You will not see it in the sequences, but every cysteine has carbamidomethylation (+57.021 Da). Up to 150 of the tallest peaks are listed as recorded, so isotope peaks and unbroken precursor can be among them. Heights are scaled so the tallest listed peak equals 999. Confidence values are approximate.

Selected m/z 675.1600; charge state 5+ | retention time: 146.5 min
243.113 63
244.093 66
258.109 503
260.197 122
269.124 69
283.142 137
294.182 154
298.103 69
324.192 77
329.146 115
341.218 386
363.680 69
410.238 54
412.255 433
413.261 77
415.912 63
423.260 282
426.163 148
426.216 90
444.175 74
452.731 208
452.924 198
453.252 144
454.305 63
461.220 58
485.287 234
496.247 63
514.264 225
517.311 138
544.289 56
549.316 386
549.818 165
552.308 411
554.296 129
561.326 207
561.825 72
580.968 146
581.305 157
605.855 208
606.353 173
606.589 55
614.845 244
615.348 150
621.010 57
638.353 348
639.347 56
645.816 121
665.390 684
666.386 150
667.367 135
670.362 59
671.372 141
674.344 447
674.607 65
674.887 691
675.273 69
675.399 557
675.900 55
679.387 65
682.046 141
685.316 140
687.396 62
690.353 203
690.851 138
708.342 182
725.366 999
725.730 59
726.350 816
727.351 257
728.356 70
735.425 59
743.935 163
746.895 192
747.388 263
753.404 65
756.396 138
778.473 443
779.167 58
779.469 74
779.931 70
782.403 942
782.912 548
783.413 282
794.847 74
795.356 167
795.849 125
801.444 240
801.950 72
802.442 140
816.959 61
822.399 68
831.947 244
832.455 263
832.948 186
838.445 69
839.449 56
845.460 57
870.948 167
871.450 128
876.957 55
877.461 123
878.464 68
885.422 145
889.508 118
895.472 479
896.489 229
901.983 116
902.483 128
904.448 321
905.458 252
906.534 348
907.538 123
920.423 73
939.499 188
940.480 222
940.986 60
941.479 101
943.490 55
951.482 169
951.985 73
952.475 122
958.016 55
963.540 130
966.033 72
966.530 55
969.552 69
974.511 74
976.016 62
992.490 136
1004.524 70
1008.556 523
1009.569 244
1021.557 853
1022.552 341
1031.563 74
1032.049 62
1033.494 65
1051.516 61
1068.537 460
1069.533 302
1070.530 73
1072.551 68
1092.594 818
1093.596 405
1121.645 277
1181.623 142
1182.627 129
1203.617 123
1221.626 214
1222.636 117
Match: KMPPRVPTAIHQLYLDSN[Deamidated]KIETIPNGYFK (fairly confident, 95%)
Calculated mass: 3370.7748 Da
Intensity explained: 19%
Source protein: Prolargin (PRELP, P51888)
Protein positions: 235-263
Protein's organism: Homo sapiens
Neutral mass: 3370.764 Da
Order not fixed by the main ion series: K1-H11, L15-D16, P24-N25, G26-Y27, F28-K29
Marked peaks: 294.182 = y2, 514.264 = y4, 725.366 = y6, 838.445 = y7, 939.499 = y8, 1068.537 = y9, 1181.623 = y10, 756.396 = y13(2+), 1072.551 = y18(2+), 614.845 = b11(2+), 410.238 = b11(3+), 452.924 = b12(3+), 735.425 = b13(2+), 816.959 = b14(2+), 621.010 = b16(3+), 974.511 = b17(2+), 1032.049 = b18(2+), 845.460 = b22(3+), 708.342 = y6-17, 1051.516 = y9-17, 747.388 = y13-18(2+), 243.113 = b2-17, 889.508 = b8-18, 605.855 = b11-18(2+), 670.362 = b12-17(2+), 966.033 = b17-17(2+), 269.124 = int PNG, 606.353 = b11-18(2+)+i, 615.348 = b11(2+)+i, 839.449 = y7+i, 966.530 = b17-17(2+)+i, 1069.533 = y9+i, 1070.530 = y9+2i, 1182.627 = y10+i

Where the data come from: This one is from Homo sapiens. The sample: material: saphenous vein tissue; clinical group: normal saphenous vein; extract: 4 M guanidine hydrochloride extract. Proteins were proteolysed with trypsin. Fragmentation type: HCD.